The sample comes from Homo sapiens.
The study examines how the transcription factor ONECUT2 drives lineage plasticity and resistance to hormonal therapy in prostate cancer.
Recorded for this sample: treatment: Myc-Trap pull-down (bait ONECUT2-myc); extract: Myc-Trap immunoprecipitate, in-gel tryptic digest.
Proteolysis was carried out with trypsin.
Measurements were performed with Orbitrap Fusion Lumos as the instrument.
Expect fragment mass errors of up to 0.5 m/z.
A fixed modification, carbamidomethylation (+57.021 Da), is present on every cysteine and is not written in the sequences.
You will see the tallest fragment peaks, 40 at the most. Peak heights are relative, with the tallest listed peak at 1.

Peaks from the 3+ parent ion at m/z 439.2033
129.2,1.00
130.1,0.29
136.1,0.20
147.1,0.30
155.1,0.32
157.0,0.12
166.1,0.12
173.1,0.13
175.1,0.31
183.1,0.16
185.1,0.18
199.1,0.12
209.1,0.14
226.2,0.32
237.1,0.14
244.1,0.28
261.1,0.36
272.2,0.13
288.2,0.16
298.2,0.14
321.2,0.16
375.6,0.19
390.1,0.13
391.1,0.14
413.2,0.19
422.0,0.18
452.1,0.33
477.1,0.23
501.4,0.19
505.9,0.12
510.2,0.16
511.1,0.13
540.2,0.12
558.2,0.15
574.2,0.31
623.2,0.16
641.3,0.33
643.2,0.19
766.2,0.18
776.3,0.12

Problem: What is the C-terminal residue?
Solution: Lysine, i.e. K.

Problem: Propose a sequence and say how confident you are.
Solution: EALVHCETDNK
Est. probability: 0.99

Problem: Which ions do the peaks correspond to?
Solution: 129.2 is y1-H2O; 261.1 is y2; 452.1 is y7 2+; 147.1 is y1; 477.1 is y4; 413.2 is b4; 766.2 is y6; 183.1 is b2-H2O; 558.2 is y9 2+; 173.1 is a2

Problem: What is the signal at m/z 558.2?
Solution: At m/z 558.2 the ion is y9 2+, which denotes the last 9 residues (LVHCETDNK), charge 2+.

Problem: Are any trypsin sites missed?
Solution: Missed sites: 0.

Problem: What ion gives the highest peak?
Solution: m/z 129.2 = y1-H2O; the last residue (K), charge 1+ after loss of water.

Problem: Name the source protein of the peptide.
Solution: Tetratricopeptide repeat protein 21B (TTC21B, Q7Z4L5), residues 909 to 919.